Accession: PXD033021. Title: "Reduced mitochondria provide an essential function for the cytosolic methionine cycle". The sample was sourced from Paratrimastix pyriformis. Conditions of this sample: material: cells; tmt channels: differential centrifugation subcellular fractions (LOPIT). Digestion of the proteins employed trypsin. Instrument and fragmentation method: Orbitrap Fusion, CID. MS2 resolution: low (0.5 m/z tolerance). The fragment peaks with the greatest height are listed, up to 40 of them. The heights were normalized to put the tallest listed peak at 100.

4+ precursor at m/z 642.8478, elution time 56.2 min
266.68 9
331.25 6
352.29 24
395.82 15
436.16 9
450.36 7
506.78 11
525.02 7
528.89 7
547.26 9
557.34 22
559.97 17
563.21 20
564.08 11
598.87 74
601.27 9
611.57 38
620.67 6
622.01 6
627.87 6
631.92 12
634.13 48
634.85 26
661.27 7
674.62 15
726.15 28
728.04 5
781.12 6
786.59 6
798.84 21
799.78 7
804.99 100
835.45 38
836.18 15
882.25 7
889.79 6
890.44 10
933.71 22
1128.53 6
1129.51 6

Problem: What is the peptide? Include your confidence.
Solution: (+229.16)-TSERPVPPEVEAQEEEK(+229.16)R - 99%

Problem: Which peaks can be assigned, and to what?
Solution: 266.68 = y2++ | 331.25 = b1+ | 352.29 = b4++ | 395.82 = y4++ | 450.36 = b6++ | 547.26 = b3+ | 557.34 = y12+++ | 559.97 = y7++ | 611.57 = b9++ | 726.15 = b11++ | 798.84 = b17+++ | 835.45 = y12++ | 890.44 = b14++ | 933.71 = y14++